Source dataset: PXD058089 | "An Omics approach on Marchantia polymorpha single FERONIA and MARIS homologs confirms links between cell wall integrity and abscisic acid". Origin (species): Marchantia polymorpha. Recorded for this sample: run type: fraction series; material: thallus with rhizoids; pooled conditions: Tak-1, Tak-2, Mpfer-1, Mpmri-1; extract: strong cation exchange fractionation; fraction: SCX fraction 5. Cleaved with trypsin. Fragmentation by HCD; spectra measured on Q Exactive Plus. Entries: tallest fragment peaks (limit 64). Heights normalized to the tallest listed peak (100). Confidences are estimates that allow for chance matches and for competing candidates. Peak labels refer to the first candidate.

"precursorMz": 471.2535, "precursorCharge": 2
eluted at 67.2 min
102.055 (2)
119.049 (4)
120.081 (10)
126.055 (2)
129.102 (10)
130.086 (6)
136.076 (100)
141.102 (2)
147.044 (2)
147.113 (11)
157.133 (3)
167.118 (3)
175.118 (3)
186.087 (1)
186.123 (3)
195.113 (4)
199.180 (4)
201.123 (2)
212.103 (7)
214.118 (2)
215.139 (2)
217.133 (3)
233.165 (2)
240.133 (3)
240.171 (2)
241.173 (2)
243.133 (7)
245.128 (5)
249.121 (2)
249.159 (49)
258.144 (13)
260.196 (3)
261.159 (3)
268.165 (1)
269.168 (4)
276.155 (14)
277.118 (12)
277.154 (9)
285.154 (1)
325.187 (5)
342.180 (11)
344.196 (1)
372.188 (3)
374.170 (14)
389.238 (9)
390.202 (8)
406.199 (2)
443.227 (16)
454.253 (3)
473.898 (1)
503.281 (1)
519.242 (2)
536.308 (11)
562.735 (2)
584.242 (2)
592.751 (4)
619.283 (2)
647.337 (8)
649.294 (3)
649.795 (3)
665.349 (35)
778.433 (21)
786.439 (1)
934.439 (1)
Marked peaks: 147.113 = y1 +K, 276.155 = y2 +E, 389.238 = y3 +I, 536.308 = y4 +F, 665.349 = y5 +E, 778.433 = y6 +L, 277.154 = b2 +YL, 406.199 = b3 +E, 129.102 = y1-H2O, 130.086 = y1-NH3, 258.144 = y2-H2O, 647.337 = y5-H2O, 249.159 = a2, 215.139 = LE-CO internal, 233.165 = FI-CO internal, 243.133 = LE internal, 249.121 = EF-CO internal, 261.159 = FI internal, 277.118 = EF internal, 372.188 = LEF-H2O internal, 390.202 = LEF internal, 519.242 = EFIE internal, 102.055 = imm(E), 120.081 = imm(F), 136.076 = imm(Y)
Putative IDs:
* YLEFIEK 0.50
* YLEFLEK 0.50
These differ only by I and L, which have the same mass.
Observed mass: 940.492 Da